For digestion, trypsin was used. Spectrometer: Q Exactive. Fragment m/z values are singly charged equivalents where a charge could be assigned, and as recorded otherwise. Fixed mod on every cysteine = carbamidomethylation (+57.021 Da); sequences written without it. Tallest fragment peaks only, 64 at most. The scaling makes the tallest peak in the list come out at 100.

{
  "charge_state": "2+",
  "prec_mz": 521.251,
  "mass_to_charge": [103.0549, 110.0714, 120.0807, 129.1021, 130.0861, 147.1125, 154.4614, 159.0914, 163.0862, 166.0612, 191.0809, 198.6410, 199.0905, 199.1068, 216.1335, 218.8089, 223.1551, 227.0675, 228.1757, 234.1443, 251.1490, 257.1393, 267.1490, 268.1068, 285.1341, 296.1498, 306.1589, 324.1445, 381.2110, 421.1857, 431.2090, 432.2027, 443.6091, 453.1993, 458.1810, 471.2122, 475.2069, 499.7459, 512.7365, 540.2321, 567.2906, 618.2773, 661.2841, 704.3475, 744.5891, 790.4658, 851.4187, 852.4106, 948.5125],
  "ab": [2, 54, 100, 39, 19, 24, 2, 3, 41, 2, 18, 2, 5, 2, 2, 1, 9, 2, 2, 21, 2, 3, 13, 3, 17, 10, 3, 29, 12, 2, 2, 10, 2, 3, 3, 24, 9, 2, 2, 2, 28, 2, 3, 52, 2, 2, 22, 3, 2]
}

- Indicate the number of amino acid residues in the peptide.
  Its length is 7 residues.

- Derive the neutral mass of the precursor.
  A neutral mass of 1040.487 Da follows from (m/z − 1.00728) × 2.

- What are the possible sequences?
  [+43.0058]-FFHWFSK
P(correct): 0.90

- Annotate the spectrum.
  * 110.0714 = immonium H
* 120.0807 = immonium F
* 129.1021 = y1-H2O
* 130.0861 = y1-NH3
* 147.1125 = y1
* 159.0914 = immonium W
* 163.0862 = a1
* 191.0809 = b1
* 216.1335 = y2-H2O
* 234.1443 = y2
* 257.1393 = int. FH-CO
* 285.1341 = int. FH
* 296.1498 = int. HW-CO
* 324.1445 = int. HW
* 381.2110 = y3
* 421.1857 = int. WFS
* 471.2122 = int. FHW
* 475.2069 = b3
* 512.7365 = p-NH3²⁺
* 567.2906 = y4
* 618.2773 = int. FHWF
* 661.2841 = b4
* 704.3475 = y5
* 851.4187 = y6

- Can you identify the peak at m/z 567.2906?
  m/z 567.2906 corresponds to y4, i.e. the last 4 residues (WFSK), charge 1+.

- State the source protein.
  DNA dC->dU-editing enzyme APOBEC-3G (APOBEC3G, Q9HC16), residues 70 to 76.